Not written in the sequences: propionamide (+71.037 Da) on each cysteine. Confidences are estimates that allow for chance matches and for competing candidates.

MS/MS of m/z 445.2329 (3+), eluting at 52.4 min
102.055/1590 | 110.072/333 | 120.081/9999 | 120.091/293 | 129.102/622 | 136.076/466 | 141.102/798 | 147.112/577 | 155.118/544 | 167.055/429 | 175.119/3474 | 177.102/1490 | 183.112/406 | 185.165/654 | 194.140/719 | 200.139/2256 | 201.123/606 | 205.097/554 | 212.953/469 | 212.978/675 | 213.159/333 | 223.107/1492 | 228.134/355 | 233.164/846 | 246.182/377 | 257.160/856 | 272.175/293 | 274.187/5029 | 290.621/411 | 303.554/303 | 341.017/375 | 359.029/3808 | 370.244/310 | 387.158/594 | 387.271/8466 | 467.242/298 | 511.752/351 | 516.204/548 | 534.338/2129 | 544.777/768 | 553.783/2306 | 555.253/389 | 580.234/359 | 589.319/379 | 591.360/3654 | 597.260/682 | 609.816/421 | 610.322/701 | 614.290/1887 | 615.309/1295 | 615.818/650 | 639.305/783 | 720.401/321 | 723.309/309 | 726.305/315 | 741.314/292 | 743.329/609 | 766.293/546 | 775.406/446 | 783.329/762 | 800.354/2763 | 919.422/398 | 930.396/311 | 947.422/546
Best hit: NIRDDEGFIVR, confident, 99%
Formula: C57H92N18O19 | Matched intensity: 72% | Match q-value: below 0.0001 | Protein: Unconventional myosin-VI (MYO6, E1BPK6) | Residues: 570-580 | Residues whose order the peaks leave open: R3-D5
Annotated peaks: immonium F (120.081), y3 (387.271), y2 (274.187), y5 (591.360), y1 (175.119), b7 (800.354), y9 2+ (553.783), a2 (200.139), y4 (534.338), b5 (614.290), immonium E (102.055), internal GF-CO (177.102), y2-NH3 (257.160), y9-H2O 2+ (544.777), b7-NH3 (783.329), y3 2+ (194.140), y10 2+ (610.322), b5-NH3 (597.260), internal IV-CO (185.165), b6 (743.329), internal GF (205.097), internal RDDE (516.204), b8 (947.422), a8 (919.422), b2 (228.134), internal IV (213.159), y6 (720.401), b6-NH3 (726.305), b8-NH3 (930.396), y3-NH3 (370.244)

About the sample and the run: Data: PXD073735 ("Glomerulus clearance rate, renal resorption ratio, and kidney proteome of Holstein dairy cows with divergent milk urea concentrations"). Derived from Bos taurus. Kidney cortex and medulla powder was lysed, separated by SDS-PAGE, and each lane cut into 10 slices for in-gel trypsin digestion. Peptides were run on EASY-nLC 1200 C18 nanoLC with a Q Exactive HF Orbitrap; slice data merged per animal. The sample: strain: German Holstein; material: kidney cortex and medulla; medium: total mixed ration, 15% crude protein. Cleavage enzyme: trypsin. The experiment used Q Exactive HF as its mass spectrometer.